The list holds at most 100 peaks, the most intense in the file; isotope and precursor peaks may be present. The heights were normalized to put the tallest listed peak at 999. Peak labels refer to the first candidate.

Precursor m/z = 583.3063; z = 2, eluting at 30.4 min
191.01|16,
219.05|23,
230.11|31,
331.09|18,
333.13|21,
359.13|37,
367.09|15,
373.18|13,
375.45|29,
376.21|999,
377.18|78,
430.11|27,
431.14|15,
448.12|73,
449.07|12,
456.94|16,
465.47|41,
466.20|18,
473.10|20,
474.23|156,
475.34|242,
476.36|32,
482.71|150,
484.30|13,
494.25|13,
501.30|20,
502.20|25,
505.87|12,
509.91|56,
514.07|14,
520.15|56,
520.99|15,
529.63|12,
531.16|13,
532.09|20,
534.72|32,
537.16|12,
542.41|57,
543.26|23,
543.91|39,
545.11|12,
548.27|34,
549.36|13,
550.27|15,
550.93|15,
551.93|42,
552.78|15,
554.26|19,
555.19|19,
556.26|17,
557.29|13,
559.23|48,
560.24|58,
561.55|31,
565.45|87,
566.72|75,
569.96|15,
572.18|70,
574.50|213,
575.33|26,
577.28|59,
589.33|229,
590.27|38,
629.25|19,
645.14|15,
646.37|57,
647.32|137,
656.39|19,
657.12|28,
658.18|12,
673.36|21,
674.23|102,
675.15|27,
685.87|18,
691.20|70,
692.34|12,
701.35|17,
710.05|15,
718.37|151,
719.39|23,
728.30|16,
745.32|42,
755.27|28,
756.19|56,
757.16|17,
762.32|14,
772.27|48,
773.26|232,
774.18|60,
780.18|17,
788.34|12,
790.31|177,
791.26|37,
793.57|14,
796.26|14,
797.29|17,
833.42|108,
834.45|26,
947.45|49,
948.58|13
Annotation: [(376.21, "y1 +K[+229.1629]"), (475.34, "y2 +V"), (589.33, "y3 +N"), (718.37, "y4 +E"), (833.42, "y5 +D"), (947.45, "y6 +N"), (474.23, "y6 2+"), (219.05, "b2 +FA"), (333.13, "b3 +N"), (448.12, "b4 +D"), (577.28, "b5 +E"), (691.20, "b6 +N"), (790.31, "b7 +V"), (430.11, "b4-H2O"), (559.23, "b5-H2O"), (560.24, "b5-NH3"), (674.23, "b6-NH3"), (772.27, "b7-H2O"), (773.26, "b7-NH3"), (574.50, "parent-H2O 2+"), (377.18, "y1 isotope"), (449.07, "b4 isotope"), (476.36, "y2 isotope"), (590.27, "y3 isotope"), (675.15, "b6-NH3 isotope"), (692.34, "b6 isotope"), (719.39, "y4 isotope"), (774.18, "b7-NH3 isotope"), (791.26, "b7 isotope"), (834.45, "y5 isotope"), (948.58, "y6 isotope")]
Proposed sequence: FANDENVK[+229.1629] [0.99]
Modifications: a TMT 6/10/11-plex tag on K8
Molecular formula: C48[13C]4H81N12[15N]O17
Error: +0.2 ppm
Matched intensity: 64%
Bond coverage: 6 of 7
From protein: Lysophosphatidylserine lipase ABHD12 (ABHD12, Q8N2K0)
Residues: 312-319
Species: Homo sapiens
Observed mass: 1164.598 Da
Order not shown by the fragments: F1-A2

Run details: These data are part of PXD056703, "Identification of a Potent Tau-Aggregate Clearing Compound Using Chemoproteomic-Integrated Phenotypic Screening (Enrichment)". Sample origin: Homo sapiens. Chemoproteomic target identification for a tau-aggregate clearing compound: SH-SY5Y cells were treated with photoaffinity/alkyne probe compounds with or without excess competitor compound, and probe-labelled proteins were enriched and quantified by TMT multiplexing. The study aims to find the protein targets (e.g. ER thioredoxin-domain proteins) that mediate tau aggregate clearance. Recorded for this sample: strain: SH-SY5Y; material: cell lysate; extract: streptavidin enrichment of probe-labelled proteins. Proteins were proteolysed with trypsin. Recorded with CID fragmentation (instrument: Orbitrap Fusion Lumos). The fragment scans are low resolution (about ±0.5 m/z).